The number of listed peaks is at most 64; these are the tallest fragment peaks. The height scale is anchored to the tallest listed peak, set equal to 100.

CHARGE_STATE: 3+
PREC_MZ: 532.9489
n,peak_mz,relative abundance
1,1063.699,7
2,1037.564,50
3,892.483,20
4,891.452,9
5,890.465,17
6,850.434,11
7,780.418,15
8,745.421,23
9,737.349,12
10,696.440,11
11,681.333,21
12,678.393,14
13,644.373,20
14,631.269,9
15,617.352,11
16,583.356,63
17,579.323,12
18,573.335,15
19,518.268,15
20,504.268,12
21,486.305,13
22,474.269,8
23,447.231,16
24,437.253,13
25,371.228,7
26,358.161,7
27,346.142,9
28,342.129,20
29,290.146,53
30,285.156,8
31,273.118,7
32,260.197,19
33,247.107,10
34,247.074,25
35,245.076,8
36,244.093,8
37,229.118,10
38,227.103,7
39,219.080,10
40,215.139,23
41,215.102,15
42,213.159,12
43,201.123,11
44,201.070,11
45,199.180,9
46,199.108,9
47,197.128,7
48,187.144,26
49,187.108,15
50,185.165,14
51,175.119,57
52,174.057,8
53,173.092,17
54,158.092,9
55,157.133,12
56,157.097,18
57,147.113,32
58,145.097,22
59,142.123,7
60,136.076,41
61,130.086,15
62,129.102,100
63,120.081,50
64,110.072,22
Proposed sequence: MDVLTPEDLPPNKK
How sure: 99%
Chemical formula: C70H117N17O23S; Calculated monoisotopic mass: 1595.8229 Da; Precursor mass error: +1.2 ppm; Cleavages seen: 7 of 13; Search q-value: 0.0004; Measured neutral mass: 1595.825 Da; Stretches of unproven order: M1-D2, L4-T5, P6-D8, P11-K13
Assignments: 129.102 (y1-H2O); 583.356 (y5); 1037.564 (y9); 147.113 (y1); 247.074 (b2); 342.129 (internal PED); 130.086 (y1-NH3); 486.305 (y4); 437.253 (internal PPNK); 617.352 (y11-H2O++); 696.440 (y6); 219.080 (a2); 346.142 (b3); 358.161 (internal EDL)

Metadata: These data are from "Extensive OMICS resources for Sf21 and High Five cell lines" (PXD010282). Species in the dataset: Spodoptera frugiperda and Trichoplusia ni. Recorded for this sample: strain: Sf21; material: cells; extract: tryptic peptides, high pH reversed-phase prefractionated; method: MaxQuant Andromeda peak list, HCD FTMS. Proteolysis: trypsin. Fragment peaks have been charge-reduced to 1+ wherever their charge could be determined.